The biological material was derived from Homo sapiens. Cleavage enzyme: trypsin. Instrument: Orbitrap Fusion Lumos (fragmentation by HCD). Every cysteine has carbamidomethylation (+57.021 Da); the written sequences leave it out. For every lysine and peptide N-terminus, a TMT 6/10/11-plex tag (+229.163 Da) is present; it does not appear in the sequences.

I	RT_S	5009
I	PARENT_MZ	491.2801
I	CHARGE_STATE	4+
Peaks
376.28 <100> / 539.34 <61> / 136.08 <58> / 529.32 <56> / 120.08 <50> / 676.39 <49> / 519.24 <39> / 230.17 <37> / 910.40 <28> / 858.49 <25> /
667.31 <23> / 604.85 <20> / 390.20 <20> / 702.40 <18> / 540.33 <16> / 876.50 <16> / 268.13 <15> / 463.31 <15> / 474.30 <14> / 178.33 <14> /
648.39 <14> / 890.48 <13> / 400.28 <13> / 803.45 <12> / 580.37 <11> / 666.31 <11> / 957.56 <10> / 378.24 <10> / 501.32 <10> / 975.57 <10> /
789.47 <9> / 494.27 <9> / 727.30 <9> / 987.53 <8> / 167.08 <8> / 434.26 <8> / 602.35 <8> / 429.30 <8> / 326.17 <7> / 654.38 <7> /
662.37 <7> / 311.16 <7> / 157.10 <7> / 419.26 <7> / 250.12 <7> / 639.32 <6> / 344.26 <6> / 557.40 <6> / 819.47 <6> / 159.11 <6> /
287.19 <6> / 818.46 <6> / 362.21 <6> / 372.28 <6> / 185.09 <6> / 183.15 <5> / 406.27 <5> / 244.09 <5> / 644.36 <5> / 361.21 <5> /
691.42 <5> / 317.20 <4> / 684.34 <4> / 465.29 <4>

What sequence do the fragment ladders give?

For precursor m/z 491.2801 and charge 4+: neutral mass 1961.091 Da.

y series from the C-terminal end, starting value H2O + H+ (19.018):
y1 376.28: +357.26 = K(+229.16)
y2 539.34: +163.06 = Y
y3 702.40: +163.06 = Y
y4 803.45: +101.05 = T
y5 890.48: +87.03 = S
y6 987.53: +97.05 = P
Step from the last y ion to MH+: 974.57 = residues left unassigned

b series (read from the N-terminus; start 1.007, a proton):
b1 287.19: +286.18 = G with the terminal +229.16
b2 400.28: +113.09 = L/I
b3 529.32: +129.04 = E
b4 676.39: +147.07 = F
b5 789.47: +113.08 = L/I
b6 876.50: +87.03 = S
b7 975.57: +99.07 = V

matched_peptide = GLEFLSVPSTYYK; calculated_mass = 1961.092 Da. Telling L from I takes more than these masses.

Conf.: 99%
Fragment assignments:
m/z 120.08: imm F
m/z 136.08: imm Y
m/z 157.10: int. PS-CO
m/z 167.08: int. PS-H2O
m/z 185.09: int. PS
m/z 230.17: whole tag
m/z 287.19: b1
m/z 372.28: a2
m/z 376.28: y1
m/z 390.20: int. LEF
m/z 400.28: b2
m/z 494.27: y6++
m/z 501.32: a3
m/z 529.32: b3
m/z 539.34: y2
m/z 648.39: a4
m/z 676.39: b4
m/z 702.40: y3
m/z 789.47: b5
m/z 803.45: y4
m/z 858.49: b6-H2O
m/z 876.50: b6
m/z 890.48: y5
m/z 957.56: b7-H2O
m/z 975.57: b7
m/z 987.53: y6